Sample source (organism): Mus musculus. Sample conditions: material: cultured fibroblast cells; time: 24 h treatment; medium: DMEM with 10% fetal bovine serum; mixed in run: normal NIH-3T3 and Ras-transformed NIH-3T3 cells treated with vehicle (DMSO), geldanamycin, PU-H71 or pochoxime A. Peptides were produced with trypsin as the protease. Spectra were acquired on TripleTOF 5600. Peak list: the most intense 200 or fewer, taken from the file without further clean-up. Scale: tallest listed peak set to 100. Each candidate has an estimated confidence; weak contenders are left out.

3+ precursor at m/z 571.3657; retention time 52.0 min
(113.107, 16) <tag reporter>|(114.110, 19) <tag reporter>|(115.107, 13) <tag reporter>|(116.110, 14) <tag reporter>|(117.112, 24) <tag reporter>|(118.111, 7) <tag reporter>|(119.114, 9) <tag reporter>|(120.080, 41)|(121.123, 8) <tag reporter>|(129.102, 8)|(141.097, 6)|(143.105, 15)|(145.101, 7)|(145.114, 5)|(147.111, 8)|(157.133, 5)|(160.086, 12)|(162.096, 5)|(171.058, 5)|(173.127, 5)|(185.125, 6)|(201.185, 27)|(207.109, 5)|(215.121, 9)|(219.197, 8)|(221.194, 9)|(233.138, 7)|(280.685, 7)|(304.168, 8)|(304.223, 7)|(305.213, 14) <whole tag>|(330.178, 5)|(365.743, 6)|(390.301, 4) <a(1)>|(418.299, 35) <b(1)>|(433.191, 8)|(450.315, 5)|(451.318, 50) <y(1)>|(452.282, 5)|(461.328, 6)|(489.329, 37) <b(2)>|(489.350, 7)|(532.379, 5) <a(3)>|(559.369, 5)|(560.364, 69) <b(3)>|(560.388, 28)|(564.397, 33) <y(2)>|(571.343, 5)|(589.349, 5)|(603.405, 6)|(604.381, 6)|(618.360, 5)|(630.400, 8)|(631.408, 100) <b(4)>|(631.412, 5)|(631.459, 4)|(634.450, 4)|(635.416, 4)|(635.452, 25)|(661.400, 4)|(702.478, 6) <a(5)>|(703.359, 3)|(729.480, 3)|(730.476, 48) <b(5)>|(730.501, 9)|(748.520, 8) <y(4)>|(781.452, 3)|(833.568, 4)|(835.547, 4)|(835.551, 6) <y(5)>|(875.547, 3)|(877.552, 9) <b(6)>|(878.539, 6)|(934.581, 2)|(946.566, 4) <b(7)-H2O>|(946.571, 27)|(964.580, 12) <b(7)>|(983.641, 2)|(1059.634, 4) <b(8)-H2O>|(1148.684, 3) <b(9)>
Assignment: [iTRAQ8plex]-LAAAVFSLAIK[iTRAQ8plex] (0.99)
Modified residues: an iTRAQ 8-plex tag on the N-terminus and an iTRAQ 8-plex tag on K11
Calculated monoisotopic mass: 1711.0858 Da
Error: -6.1 ppm
Share of listed intensity explained: 56%
Cleavages seen: 9 of 10
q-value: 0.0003
Source protein: Outer mitochondrial transmembrane helix translocase (Atad1, Q9D5T0)
Organism: Mus musculus
Observed mass: 1711.075 Da